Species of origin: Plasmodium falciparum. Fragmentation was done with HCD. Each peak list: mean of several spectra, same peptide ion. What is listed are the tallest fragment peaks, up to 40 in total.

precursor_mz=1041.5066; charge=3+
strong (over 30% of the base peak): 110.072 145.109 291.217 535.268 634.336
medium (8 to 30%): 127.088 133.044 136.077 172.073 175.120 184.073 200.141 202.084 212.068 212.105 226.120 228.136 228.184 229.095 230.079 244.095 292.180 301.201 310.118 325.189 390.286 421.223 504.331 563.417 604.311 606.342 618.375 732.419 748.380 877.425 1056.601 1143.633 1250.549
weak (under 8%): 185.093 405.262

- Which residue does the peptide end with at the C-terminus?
  The residue is lysine (K).

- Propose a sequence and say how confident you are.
  [iTRAQ4plex]-FENVNESNGDVNGC[Carbamidomethyl]SIVSPNINNNVK[iTRAQ4plex]
Confidence in the match: very strong
Also possible: none in contention

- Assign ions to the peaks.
  133.04: Imm-C(cam), 145.11: cleaved tag, 172.07: NG internal, 184.07: SN-H2O internal, 185.09: SP internal, 200.14: NI-CO internal, 202.08: SN internal, 212.11: PN internal, 228.14: NI internal, 229.10: NN internal, 244.10: EN internal, 291.22: y(1), 292.18: b(1), 325.19: PNI internal, 390.29: y(2), 421.22: b(2), 504.33: y(3), 535.27: b(3), 606.34: a(4), 618.38: y(4), 634.34: b(4), 732.42: y(5), 748.38: b(5), 877.43: b(6), 1056.60: y(8), 1143.63: y(9), 1250.55: b(10)